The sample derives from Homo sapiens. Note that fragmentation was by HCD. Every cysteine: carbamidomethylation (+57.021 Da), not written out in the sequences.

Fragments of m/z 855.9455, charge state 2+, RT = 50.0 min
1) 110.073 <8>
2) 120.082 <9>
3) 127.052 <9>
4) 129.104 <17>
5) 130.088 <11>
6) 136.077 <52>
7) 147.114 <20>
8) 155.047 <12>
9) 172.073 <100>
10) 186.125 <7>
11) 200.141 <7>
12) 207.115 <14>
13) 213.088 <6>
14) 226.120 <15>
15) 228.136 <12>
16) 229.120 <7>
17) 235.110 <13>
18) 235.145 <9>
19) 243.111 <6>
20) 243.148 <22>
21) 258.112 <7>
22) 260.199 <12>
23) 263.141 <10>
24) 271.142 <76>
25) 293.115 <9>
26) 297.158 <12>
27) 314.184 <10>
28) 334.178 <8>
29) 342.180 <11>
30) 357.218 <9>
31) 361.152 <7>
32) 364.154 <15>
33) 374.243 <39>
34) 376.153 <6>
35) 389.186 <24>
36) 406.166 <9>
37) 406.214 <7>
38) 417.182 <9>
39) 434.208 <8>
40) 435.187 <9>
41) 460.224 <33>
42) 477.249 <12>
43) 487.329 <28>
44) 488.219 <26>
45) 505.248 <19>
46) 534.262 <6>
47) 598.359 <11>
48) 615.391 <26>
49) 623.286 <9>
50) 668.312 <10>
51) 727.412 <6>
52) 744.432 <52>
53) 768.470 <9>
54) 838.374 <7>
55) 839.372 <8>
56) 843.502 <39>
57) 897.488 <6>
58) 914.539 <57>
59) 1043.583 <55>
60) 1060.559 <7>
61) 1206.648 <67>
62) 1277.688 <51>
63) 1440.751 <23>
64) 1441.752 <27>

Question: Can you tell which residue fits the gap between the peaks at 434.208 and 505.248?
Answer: The observed gap, 71.040, agrees with the residue mass of alanine (A), 71.037.

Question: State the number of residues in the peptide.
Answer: It contains 15 residues.

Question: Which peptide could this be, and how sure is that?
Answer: GNVYAYEAVEQLNIK 0.99

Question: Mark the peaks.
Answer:
- y1, 147.114
- y2, 260.199
- y3, 374.243
- y4, 487.329
- y5, 615.391
- y6, 744.432
- y7, 843.502
- y8, 914.539
- y9, 1043.583
- y10, 1206.648
- y11, 1277.688
- y12, 1440.751
- b2, 172.073
- b3, 271.142
- b4, 434.208
- b5, 505.248
- b6, 668.312
- y1-H2O, 129.104
- y1-NH3, 130.088
- y3-NH3, 357.218
- y5-NH3, 598.359
- y6-NH3, 727.412
- b2-NH3, 155.047
- b4-NH3, 417.182
- b5-NH3, 488.219
- a3, 243.148
- a4, 406.214
- a5, 477.249
- internal LN-CO, 200.141
- internal YA-CO, 207.115
- internal LN, 228.136
- internal VE, 229.120
- internal YA, 235.110
- internal VY-CO, 235.145
- internal EQ, 258.112
- internal VY, 263.141
- internal YE, 293.115
- internal VYA, 334.178
- internal AYE, 364.154
- imm Y, 136.077
- y12 13C, 1441.752

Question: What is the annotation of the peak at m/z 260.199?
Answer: mz=260.199; ion=y2; description=the last 2 residues (IK), charge 1+